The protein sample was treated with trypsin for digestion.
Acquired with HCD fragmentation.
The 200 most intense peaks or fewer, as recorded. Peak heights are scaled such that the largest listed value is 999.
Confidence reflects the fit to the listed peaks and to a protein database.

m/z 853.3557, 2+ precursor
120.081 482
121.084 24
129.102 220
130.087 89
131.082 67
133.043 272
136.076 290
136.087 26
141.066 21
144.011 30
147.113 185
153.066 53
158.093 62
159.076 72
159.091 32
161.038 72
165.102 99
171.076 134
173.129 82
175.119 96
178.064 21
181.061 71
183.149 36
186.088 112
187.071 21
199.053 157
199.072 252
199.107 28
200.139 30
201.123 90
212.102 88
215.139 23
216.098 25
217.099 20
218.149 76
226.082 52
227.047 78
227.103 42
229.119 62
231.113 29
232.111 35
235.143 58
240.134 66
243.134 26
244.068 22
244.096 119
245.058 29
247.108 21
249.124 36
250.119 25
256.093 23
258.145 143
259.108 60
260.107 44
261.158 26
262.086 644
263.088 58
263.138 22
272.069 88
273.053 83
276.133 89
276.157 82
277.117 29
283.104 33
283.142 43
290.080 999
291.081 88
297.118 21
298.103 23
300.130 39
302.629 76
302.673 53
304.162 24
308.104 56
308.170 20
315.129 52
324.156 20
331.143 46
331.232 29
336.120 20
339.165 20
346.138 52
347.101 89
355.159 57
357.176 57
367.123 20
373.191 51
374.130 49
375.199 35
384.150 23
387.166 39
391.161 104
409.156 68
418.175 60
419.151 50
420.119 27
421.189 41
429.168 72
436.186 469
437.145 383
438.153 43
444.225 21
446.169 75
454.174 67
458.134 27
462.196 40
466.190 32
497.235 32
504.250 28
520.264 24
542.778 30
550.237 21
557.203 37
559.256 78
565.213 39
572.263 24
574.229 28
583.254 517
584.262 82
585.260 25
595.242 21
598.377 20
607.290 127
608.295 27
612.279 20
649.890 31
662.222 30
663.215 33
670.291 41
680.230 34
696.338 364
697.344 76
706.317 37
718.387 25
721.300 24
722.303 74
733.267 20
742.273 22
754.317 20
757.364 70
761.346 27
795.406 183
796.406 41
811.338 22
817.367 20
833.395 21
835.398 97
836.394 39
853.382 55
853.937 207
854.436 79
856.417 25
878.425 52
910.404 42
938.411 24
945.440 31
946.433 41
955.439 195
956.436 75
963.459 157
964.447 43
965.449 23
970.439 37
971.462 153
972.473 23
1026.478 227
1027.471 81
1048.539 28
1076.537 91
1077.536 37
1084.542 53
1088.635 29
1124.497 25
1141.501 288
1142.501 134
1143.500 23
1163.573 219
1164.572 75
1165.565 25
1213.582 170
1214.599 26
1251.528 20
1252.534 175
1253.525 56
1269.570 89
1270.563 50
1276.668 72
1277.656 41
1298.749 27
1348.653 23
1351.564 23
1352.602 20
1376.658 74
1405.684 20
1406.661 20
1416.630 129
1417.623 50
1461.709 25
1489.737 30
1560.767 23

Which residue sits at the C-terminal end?
The residue is lysine (K).

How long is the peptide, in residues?
13 amino acid residues.

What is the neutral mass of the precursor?
The calculation (m/z − 1.00728) × 2 returns 1704.697 Da.

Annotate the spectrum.
120.081 [imm. F]; 121.084 [imm. F iso1]; 129.102 [y1-H2O]; 130.087 [y1-NH3]; 133.043 [a1]; 147.113 [y1]; 159.076 [int DA-CO]; 187.071 [int DA]; 232.111 [int C[Carbamidomethyl]V-CO]; 249.124 [int EF-CO]; 258.145 [y2-H2O]; 259.108 [int EF-H2O]; 260.107 [int C[Carbamidomethyl]V]; 261.158 [int LF]; 262.086 [a2]; 263.088 [a2 iso1]; 272.069 [b2-H2O]; 276.133 [int FQ]; 276.157 [y2]; 277.117 [int EF]; 290.080 [b2]; 291.081 [b2 iso1]; 308.104 [int FC[Carbamidomethyl]]; 315.129 [int QDA]; 331.143 [int AC[Carbamidomethyl]V]; 347.101 [int DAC[Carbamidomethyl]]; 373.191 [int C[Carbamidomethyl]VL]; 391.161 [int FQD]; 409.156 [a3]; 418.175 [y3-H2O]; 421.189 [int LFC[Carbamidomethyl]]; 436.186 [y3]; 437.145 [b3]; 438.153 [b3 iso1]; 444.225 [int AC[Carbamidomethyl]VL]; 446.169 [int DAC[Carbamidomethyl]V]; 462.196 [int FQDA]; 550.237 [int LFC[Carbamidomethyl]E]; 565.213 [b4]; 583.254 [y4]; 584.262 [y4 iso1]; 585.260 [y4 iso2]; 662.222 [b5-H2O]; 680.230 [b5]; 696.338 [y5]; 697.344 [y5 iso1]; 733.267 [b6-H2O]; 795.406 [y6]; 796.406 [y6 iso1]; 938.411 [y7-NH3]; 955.439 [y7]; 956.436 [y7 iso1]; 1026.478 [y8]; 1141.501 [y9]; 1142.501 [y9 iso1]; 1143.500 [y9 iso2]; 1269.570 [y10]; 1270.563 [y10 iso1]; 1416.630 [y11]; 1417.623 [y11 iso1]

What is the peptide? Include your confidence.
* C[Carbamidomethyl]EFQDAC[Carbamidomethyl]VLFC[Carbamidomethyl]EK (confidence 0.99)
Probably mixed in: NANELSIQLDTMAER, charge 2, m/z 852.91; its peaks: 175.119 [y1]; 186.088 [b2]; 300.130 [b3]; 304.162 [y2]; 375.199 [y3]; 607.290 [y5]; 835.398 [y7]; 963.459 [y8]; 1076.537 [y9]; 1163.573 [y10]